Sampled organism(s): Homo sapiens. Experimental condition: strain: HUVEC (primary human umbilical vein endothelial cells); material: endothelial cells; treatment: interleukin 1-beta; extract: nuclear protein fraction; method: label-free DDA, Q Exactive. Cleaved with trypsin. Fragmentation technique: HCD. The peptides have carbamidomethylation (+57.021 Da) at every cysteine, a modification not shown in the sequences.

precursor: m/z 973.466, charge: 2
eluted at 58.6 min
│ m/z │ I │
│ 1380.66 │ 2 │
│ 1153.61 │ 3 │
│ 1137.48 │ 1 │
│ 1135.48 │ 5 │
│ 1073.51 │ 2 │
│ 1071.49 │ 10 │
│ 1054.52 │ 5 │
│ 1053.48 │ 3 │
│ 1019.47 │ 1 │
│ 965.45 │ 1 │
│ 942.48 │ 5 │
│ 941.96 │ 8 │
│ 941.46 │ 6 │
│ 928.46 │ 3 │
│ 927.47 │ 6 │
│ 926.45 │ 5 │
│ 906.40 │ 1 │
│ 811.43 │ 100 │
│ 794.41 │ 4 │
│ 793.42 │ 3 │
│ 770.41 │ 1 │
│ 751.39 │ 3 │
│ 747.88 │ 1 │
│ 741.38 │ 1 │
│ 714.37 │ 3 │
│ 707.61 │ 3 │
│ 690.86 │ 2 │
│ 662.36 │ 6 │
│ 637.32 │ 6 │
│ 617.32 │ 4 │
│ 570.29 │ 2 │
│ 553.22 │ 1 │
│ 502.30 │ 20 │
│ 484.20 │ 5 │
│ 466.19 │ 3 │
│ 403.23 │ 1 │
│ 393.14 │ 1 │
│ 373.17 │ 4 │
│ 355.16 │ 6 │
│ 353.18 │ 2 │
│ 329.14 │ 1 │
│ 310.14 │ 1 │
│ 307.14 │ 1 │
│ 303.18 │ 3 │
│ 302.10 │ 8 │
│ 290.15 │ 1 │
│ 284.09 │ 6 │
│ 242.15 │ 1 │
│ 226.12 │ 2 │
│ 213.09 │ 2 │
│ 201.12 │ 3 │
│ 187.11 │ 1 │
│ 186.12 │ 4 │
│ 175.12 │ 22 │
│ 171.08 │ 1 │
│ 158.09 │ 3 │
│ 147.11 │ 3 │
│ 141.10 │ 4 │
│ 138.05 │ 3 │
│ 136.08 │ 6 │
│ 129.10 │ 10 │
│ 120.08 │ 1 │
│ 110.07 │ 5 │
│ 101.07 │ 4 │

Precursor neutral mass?
Subtract 1.00728 from the m/z and multiply the result by 2: 1944.917 Da.

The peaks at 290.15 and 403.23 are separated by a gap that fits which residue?
For a gap of 113.08, the match is leucine or isoleucine (L/I), with residue mass 113.08.

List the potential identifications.
* EGDVTSGM[+15.9949]VKDPPDVLDR: 99%

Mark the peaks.
175.12 (y1+), 290.15 (y2+), 403.23 (y3+), 502.30 (y4+), 617.32 (y5+), 714.37 (y6+), 811.43 (y7+), 926.45 (y8+), 1153.61 (y10+), 302.10 (b3+), 1135.48 (b11+), 158.09 (y1-NH3+), 793.42 (y7-H2O+), 794.41 (y7-NH3+), 284.09 (b3-H2O+), 484.20 (b5-H2O+), 1071.49 (b11-CH4SO+), 941.46 (p-CH4SO++), 201.12 (internal VT), 213.09 (internal DP), 310.14 (internal DPP), 373.17 (internal GDVT), 393.14 (internal TSGM[+15.9949]), 637.32 (internal PPDVLD), 941.96 (p-CH4SO++ 13C)

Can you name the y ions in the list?
y1, y2, y3, y4, y5, y6, y7, y8 and y10.